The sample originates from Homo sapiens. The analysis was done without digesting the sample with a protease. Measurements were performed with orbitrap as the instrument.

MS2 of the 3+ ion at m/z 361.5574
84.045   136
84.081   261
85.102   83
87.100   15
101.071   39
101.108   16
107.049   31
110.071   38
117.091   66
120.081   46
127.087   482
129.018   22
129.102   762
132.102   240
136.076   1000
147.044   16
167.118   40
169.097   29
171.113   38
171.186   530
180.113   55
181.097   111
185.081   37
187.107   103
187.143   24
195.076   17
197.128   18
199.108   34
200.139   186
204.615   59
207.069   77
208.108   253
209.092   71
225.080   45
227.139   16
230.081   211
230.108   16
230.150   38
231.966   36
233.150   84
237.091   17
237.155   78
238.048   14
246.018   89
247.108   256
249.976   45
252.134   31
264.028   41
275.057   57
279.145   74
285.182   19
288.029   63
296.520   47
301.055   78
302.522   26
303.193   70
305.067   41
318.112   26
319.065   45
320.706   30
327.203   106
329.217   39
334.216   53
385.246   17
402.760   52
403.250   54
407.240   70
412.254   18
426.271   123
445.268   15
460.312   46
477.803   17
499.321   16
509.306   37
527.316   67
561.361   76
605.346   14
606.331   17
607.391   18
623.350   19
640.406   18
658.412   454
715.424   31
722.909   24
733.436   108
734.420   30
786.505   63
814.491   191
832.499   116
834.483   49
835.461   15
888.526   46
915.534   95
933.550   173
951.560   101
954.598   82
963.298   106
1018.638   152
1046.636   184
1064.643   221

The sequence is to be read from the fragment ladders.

The precursor's neutral mass is 1081.650 Da, given m/z 361.5574 and charge 3+.

y ladder as read from the C-terminus, with water plus a proton (19.018) as the base:
y1 132.102: +113.084 = L/I
y2 233.150: +101.048 = T
y4 460.312: +227.162 = a gap that could be K + V
y5 561.361: +101.049 = T
y6 658.412: +97.051 = P
y7 786.505: +128.093 = K
y9 954.598: +168.093 = a gap that could be A + P
Whole peptide (MH+) minus the last y ion: 128.06 = Q

The b ions, taken from the N-terminus, build up from a proton (1.007):
b 623.350: +622.343 = an open gap
b 951.560: +328.210 = an open gap
MH+ less water exceeds the last b ion by 113.09, corresponding to L/I

Combined: Q[168.093]KPT[227.162]TL. These steps give only the mass of each gap. Any L could be I.

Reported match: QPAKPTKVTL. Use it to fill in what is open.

The gap of 168.093 is PA, calculated 168.090.
The gap of 227.162 is KV, calculated 227.163.
Its calculated mass is 1081.650 Da, and the precursor gives 1081.650.

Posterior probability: 0.99
Fragment ions: 658.412 y6; 84.081 immonium K-NH3; 208.108 b2-H2O; 132.102 y1; 933.550 b9-H2O; 84.045 immonium Q-NH3; 426.271 int. PTKV; 832.499 b8-H2O; 733.436 b7-H2O; 327.203 int. KPT; 951.560 b9; 233.150 y2; 954.598 y9; 561.361 y5; 279.145 b3-H2O; 209.092 b2-NH3; 407.240 b4-H2O; 527.316 int. PTKVT; 786.505 y7; 204.615 b4-NH3^2+; 460.312 y4; 329.217 int. TKV; 101.071 a1; 320.706 y6-H2O^2+; 734.420 b7-NH3; 623.350 b6; 640.406 y6-H2O; 385.246 y7-NH3^2+; 477.803 y9^2+; 101.108 immonium K